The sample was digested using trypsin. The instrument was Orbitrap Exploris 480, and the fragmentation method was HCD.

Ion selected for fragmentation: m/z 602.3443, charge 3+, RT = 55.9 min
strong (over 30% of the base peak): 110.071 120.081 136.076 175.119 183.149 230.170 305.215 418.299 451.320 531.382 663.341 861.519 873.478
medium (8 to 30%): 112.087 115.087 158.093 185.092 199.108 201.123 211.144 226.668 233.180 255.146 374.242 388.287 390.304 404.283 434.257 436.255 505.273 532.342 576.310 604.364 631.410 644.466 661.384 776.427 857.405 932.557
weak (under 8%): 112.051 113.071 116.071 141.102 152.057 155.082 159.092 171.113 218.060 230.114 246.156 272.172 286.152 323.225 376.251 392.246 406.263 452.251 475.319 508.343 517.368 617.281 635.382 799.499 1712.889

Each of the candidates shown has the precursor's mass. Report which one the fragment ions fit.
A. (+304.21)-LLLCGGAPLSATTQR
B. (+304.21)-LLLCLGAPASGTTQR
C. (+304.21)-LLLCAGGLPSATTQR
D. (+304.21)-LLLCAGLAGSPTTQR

(+304.21)-LLLCGGAPLSATTQR, candidate A. Matched b and y ion counts: 11 for A, 5 for B, 9 for C and 5 for D.

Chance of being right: 99%
Identified fragments: 112.087 (immonium R-NH3) | 158.093 (y(1)-NH3) | 175.119 (y(1)) | 218.060 (internal CGG) | 286.152 (y(2)-NH3) | 305.215 (tag ion) | 390.304 (a(1)) | 418.299 (b(1)) | 505.273 (y(4)) | 531.382 (b(2)) | 576.310 (y(5)) | 644.466 (b(3)) | 663.341 (y(6)) | 776.427 (y(7)) | 861.519 (b(6)) | 873.478 (y(8)) | 932.557 (b(7))